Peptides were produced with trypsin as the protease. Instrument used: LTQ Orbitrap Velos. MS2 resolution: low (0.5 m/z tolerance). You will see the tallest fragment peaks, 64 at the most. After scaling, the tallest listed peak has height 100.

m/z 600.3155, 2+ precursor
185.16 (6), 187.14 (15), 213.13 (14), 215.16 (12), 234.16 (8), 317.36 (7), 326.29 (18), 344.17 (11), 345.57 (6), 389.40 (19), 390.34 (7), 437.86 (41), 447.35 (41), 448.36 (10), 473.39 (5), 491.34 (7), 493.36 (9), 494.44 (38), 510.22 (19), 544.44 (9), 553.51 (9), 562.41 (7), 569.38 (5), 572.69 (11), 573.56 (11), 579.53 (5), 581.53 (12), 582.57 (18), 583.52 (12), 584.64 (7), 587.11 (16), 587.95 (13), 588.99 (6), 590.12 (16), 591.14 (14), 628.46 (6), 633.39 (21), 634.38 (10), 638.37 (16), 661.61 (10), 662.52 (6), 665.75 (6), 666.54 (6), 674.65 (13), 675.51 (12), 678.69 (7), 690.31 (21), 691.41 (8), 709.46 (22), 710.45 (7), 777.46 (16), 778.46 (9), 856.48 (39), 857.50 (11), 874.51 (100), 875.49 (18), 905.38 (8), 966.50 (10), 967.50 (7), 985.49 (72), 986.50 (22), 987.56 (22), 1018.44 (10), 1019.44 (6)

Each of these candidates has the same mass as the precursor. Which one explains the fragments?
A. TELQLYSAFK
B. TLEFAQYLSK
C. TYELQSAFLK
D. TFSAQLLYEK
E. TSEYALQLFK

Pick B, TLEFAQYLSK. For the b and y ions, the match counts are 2 for A, 13 for B, 0 for C, 1 for D and 1 for E.

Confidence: almost certain, 99%
Fragment ions:
187.14 → a2
215.16 → b2
234.16 → y2
344.17 → b3
473.39 → b4-H2O
491.34 → b4
493.36 → y8^2+ or y4-NH3
510.22 → y4
562.41 → b5
638.37 → y5
690.31 → b6
709.46 → y6
710.45 → y6 M+1
856.48 → y7
857.50 → y7 M+1
966.50 → b8
985.49 → y8
986.50 → y8 M+1